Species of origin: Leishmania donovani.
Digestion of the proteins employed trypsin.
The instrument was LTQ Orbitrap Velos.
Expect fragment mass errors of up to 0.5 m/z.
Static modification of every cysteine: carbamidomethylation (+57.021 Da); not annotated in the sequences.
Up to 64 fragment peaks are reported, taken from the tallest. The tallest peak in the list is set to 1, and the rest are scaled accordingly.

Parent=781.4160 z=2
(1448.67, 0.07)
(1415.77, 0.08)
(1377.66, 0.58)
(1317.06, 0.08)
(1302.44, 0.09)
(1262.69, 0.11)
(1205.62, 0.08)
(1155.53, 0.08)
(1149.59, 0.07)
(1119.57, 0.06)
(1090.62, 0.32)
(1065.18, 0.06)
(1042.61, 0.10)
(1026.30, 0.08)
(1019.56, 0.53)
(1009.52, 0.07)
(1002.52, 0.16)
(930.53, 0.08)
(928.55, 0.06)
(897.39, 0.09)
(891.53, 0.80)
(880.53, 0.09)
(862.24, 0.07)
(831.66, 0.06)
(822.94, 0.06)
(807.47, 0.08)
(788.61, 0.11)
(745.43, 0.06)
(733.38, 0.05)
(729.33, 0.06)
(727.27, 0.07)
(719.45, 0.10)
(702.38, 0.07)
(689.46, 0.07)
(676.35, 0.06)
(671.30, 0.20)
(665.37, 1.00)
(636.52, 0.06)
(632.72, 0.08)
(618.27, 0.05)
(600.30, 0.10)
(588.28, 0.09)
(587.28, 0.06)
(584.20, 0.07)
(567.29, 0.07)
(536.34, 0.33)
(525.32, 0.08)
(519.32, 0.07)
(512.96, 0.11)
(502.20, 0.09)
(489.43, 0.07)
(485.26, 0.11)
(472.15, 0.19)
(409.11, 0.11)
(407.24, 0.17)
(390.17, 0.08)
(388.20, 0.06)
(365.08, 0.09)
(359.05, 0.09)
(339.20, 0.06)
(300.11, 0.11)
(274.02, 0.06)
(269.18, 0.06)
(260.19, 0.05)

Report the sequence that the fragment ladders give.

For precursor m/z 781.4160 and charge 2+: neutral mass 1560.817 Da.

y-ion ladder, read starting at the C-terminus, from H2O plus a proton (19.018):
y2 260.19: +241.17 = a gap that may be K/Q + L/I (this step gives no order)
y3 407.24: +147.05 = F
y4 536.34: +129.10 = E
y5 665.37: +129.03 = E
y7 891.53: +226.16 = a gap that may be E + P, or L/I + L/I (this step gives no order)
y8 1019.56: +128.03 = K/Q
y9 1090.62: +71.06 = A
y10 1205.62: +115.00 = D
y11 1262.69: +57.07 = G
y12 1377.66: +114.97 = D
y13 1448.67: +71.01 = A
Beyond the last y ion, up to the whole peptide (MH+): 113.15 = L/I

b series, N-terminal residue first, counted from a proton (1.007):
b 300.11: +299.10 = a gap that may be L/I + W (this step gives no order)
b 472.15: +172.04 = a gap that may be A + T, or D + G (this step gives no order)
b 671.30: +199.15 = a gap that may be A + K/Q (this step gives no order)
b 897.39: +226.09 = a gap that may be E + P, or L/I + L/I (this step gives no order)
b 1155.53: +258.14 = perhaps E + E
b 1415.77: +260.24 = a gap that may be E + M, or F + L/I, or L/I + M(+15.99), or P + Y (this step gives no order)
Step from the last b ion to MH+ less water: 128.04 = K/Q

Joining the ladders at b 1415.77 and y 260.19: 113.13 = L/I

Partial sequence: LADGDA(K/Q)(226.09 Da)EEFL(K/Q). Each L may be isoleucine.

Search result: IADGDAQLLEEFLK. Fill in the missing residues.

226.09 Da is LL, whose residues add up to 226.168.
Peptide mass: 1560.804 Da (calculated).

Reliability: confident
Peaks accounted for: 260.19 y2, 300.11 b3, 339.20 b4-H2O, 390.17 y3-NH3, 407.24 y3, 472.15 b5, 519.32 y4-NH3, 525.32 b6-H2O, 536.34 y4, 665.37 y5, 671.30 b7, 689.46 y12++, 891.53 y7, 897.39 b9, 1002.52 y8-NH3, 1009.52 b10-NH3, 1019.56 y8, 1090.62 y9, 1155.53 b11, 1205.62 y10, 1262.69 y11, 1377.66 y12, 1415.77 b13, 1448.67 y13